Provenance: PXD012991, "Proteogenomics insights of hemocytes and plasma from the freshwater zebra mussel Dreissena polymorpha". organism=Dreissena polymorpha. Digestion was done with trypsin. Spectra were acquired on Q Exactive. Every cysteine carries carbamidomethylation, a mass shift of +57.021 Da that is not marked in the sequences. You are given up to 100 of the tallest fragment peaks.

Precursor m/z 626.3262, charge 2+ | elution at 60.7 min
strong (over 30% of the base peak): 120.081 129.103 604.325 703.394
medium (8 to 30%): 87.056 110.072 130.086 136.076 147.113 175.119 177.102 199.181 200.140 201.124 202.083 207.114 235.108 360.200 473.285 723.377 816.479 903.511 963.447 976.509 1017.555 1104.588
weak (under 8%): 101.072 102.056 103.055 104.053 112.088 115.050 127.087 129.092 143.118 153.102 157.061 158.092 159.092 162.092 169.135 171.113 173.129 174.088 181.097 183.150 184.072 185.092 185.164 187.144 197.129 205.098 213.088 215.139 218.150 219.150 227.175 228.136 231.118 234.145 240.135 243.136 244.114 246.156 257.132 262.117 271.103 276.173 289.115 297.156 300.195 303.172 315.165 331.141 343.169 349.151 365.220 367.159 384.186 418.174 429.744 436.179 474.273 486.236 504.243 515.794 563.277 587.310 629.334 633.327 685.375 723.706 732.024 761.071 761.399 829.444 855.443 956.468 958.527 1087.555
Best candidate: FSNSLVMLNAR
Estimated probability: 0.90
Modifications: none | Elemental formula: C54H90N16O16S | Bond coverage: 10 of 10 | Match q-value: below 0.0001 | Protein's organism: Dreissena polymorpha | Stretches of unproven order: none
Ions assigned:
ion	m/z
immonium F	120.08
y_6	703.39
y_5	604.33
y_8	903.51
y_7	816.48
y_1	175.12
a_2	207.11
y_9	1017.56
y_4	473.29
internal SL	201.12
immonium N	87.06
b_2	235.11
internal SN	202.08
y_10	1104.59
internal LN-CO	200.14
y_3	360.20
internal SNS-H2O	271.10
b_4-H2O	418.17
internal NSL	315.17
internal SL-CO	173.13
internal LN	228.14
internal SN-H2O	184.07
b_3	349.15
y_2	246.16
b_3-H2O	331.14
internal SNS	289.12
y_10-NH3	1087.56
immonium R-NH3	112.09
y_3-NH3	343.17
b_4	436.18
internal SN-CO	174.09
immonium M	104.05
y_1-NH3	158.09
internal VM	231.12
internal SLV	300.20
internal NSL-H2O	297.16